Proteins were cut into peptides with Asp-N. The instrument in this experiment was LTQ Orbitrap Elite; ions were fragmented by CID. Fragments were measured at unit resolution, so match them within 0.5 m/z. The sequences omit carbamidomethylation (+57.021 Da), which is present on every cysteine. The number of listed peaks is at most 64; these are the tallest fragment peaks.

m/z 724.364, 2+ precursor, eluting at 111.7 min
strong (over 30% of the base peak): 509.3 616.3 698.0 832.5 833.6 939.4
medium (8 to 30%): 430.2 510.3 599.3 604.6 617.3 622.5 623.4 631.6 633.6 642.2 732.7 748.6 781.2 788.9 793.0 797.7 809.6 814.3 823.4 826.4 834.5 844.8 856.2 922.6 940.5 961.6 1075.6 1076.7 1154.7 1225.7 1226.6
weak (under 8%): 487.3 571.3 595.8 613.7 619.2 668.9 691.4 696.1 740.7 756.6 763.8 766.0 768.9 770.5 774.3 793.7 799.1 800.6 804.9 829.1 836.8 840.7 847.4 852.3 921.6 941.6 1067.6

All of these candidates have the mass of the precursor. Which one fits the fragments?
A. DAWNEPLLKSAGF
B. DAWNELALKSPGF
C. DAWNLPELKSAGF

Candidate A: DAWNEPLLKSAGF.

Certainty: very high
Fragment assignments: 487.3: b4; 509.3: y5; 510.3: y5 13C; 599.3: b5-NH3; 616.3: b5; 617.3: b5 13C; 622.5: y6; 623.4: y6 13C; 631.6: y11++; 826.4: b7; 832.5: y8; 833.6: y8 13C; 939.4: b8; 940.5: b8 13C; 961.6: y9; 1067.6: b9; 1075.6: y10; 1076.7: y10 13C; 1154.7: b10; 1225.7: b11; 1226.6: b11 13C